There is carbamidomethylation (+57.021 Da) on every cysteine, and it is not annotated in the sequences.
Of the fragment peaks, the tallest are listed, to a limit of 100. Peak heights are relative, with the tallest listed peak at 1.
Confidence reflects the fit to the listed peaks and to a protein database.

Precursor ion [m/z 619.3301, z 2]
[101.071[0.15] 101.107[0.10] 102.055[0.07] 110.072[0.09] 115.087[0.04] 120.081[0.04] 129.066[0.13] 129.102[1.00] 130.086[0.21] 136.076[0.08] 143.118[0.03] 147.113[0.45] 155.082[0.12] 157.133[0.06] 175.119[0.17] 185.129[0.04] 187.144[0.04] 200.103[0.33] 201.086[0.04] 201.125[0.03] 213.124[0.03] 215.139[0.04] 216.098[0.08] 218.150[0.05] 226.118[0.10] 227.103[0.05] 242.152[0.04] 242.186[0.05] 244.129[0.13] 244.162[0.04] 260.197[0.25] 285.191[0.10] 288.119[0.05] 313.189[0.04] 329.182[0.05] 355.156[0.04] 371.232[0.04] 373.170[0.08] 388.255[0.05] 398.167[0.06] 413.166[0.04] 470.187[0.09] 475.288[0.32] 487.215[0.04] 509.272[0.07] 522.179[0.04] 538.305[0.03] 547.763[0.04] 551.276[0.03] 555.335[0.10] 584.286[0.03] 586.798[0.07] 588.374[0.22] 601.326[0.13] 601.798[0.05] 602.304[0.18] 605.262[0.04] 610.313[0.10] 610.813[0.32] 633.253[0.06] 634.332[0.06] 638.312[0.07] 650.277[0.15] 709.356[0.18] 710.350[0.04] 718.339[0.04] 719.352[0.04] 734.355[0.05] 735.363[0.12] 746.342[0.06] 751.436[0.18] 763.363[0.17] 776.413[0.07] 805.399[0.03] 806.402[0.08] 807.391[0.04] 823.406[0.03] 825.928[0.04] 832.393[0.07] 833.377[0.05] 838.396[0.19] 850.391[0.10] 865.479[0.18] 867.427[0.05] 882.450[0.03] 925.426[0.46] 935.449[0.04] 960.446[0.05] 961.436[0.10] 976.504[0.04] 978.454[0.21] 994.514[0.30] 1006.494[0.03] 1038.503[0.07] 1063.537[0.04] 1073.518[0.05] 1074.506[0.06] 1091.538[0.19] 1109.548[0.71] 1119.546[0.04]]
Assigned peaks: y1 = 147.113, y2 = 260.197, y3 = 388.255, y4 = 475.288, y5 = 588.374, y6 = 751.436, y7 = 865.479, y8 = 994.514, y9 = 1109.548, b2 = 244.129, b3 = 373.170, b4 = 487.215, b5 = 650.277, b6 = 763.363, b7 = 850.391, b8 = 978.454, b9 = 1091.538, y1-H2O = 129.102, y1-NH3 = 130.086, y2-H2O = 242.186, y3-NH3 = 371.232, y8-H2O = 976.504, b2-H2O = 226.118, b2-NH3 = 227.103, b4-NH3 = 470.187, b5-NH3 = 633.253, b6-NH3 = 746.342, b8-H2O = 960.446, b9-H2O = 1073.518, b9-NH3 = 1074.506, a1 = 101.107, a6 = 735.363, a9 = 1063.537, parent-NH3 2+ = 610.813, IS internal = 201.125, SQ internal = 216.098, QL internal = 242.152, ISQ internal = 329.182, DENY internal = 522.179, imm(Q) = 101.071, imm(E) = 102.055, imm(Y) = 136.076
Peptide matches:
#1 KDENYISQLK: highly likely, 90%
Modified residues: none; Error: +8.6 ppm; Matched intensity: 60%; Bond coverage: 9 of 9; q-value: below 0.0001
Probable second peptide in the scan: AGALSEAEYQAK [z=2] - b2 = 129.066, b3 = 200.103, y2 = 218.150, b4 = 313.189, y4 = 509.272, y5 = 638.312, y6 = 709.356, y7 = 838.396, y8 = 925.426

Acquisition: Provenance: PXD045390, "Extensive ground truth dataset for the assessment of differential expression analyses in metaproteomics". Digestion enzyme: trypsin. How were the spectra acquired? On Orbitrap Exploris 480, using HCD.